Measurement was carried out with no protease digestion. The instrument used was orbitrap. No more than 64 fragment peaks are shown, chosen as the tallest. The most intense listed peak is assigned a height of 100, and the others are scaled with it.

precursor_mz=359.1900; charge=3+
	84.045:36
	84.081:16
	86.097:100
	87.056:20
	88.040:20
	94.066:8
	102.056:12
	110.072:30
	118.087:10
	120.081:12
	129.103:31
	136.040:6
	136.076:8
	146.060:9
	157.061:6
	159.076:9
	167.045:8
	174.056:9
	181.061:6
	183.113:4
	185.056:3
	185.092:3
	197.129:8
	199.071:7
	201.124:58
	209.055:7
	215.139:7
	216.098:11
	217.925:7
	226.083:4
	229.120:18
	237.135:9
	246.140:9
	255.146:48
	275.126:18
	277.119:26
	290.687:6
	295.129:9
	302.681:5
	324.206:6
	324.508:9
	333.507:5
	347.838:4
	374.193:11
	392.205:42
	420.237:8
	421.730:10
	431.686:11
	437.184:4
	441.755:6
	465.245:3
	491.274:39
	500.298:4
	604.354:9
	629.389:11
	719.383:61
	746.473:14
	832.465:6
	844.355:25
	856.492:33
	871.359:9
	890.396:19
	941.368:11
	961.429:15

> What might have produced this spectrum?
1) NEIDIVHHV, 99%

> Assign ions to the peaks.
84.045 [Imm-E-H2O], 86.097 [Imm-L/I], 87.056 [a1], 88.040 [Imm-D], 102.056 [Imm-E], 110.072 [Imm-H], 118.087 [y1], 216.098 [a2], 226.083 [b2-H2O], 237.135 [y2-H2O], 246.140 [y4^2], 255.146 [y2], 302.681 [y5^2], 374.193 [y3-H2O], 392.205 [y3], 465.245 [internal DIVH], 491.274 [y4], 604.354 [y5], 719.383 [y6], 832.465 [y7]

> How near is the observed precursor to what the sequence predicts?
The theoretical value, m/z 359.1892, yields a relative error of +2.2 ppm.

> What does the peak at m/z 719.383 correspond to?
The ion y6 accounts for m/z 719.383: the last 6 residues (DIVHHV), charge 1+.

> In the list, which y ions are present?
y1, y2, y3, y4, y5, y6 and y7.